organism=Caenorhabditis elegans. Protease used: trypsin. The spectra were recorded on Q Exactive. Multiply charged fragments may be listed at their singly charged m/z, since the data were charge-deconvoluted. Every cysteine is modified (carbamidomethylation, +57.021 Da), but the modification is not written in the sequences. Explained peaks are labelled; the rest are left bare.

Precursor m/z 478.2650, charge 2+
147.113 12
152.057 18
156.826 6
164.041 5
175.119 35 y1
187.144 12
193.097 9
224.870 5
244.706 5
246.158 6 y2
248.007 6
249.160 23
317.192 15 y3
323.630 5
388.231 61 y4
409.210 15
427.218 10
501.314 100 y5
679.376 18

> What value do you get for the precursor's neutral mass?
M = (m/z − 1.00728) × 2 = 954.515 Da.

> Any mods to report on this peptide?
Yes, cyclisation to pyroglutamate on the N-terminus.

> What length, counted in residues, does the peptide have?
9 residues long.

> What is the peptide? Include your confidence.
{"[-17.0265]-QETIIAAAR": "98%"}

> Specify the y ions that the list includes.
y1, y2, y3, y4 and y5.

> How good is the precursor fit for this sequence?
The error is +2.1 ppm, given a calculated m/z of 478.2640.

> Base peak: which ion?
The annotation at m/z 501.314 is y5, which stands for the last 5 residues (IAAAR), charge 1+.